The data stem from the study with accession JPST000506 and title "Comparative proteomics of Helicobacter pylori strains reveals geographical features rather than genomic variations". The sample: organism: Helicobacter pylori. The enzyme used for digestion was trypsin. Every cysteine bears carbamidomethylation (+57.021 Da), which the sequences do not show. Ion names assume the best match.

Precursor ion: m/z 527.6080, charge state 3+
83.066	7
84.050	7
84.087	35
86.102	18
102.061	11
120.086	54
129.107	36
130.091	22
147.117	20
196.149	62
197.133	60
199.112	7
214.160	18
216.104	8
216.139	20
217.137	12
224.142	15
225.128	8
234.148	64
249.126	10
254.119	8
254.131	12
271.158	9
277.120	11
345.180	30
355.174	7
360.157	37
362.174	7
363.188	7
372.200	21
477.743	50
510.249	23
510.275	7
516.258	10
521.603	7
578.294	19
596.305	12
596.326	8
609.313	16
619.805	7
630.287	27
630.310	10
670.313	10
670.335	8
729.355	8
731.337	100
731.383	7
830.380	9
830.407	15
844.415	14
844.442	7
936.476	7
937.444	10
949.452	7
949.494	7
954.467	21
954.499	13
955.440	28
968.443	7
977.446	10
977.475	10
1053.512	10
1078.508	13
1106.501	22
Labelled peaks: 130.091 -> y1-NH3, 147.117 -> y1, 214.160 -> a2, 216.139 -> y2-H2O, 224.142 -> b2-H2O, 225.128 -> b2-NH3, 234.148 -> y2, 345.180 -> y3-H2O, 360.157 -> internal PFD, 362.174 -> internal FDV, 363.188 -> y3, 372.200 -> internal TNR, 477.743 -> b8-H2O++, 510.249 -> y4, 516.258 -> internal RPFD, 521.603 -> prec-H2O+++, 596.305 -> b5-NH3, 609.313 -> y5, 619.805 -> y10++, 670.335 -> y11++, 954.467 -> b8-H2O, 955.440 -> b8-NH3, 968.443 -> y8, 1053.512 -> b9-H2O
What it could be:
  QLTNRPFDVFESK (0.99)
Mods: none
Theoretical neutral mass: 1579.7995 Da
Error: +1.7 ppm
Matched intensity: 40%
Protein: Small ribosomal subunit protein bS1 (rpsA, P56008)
Species: Helicobacter pylori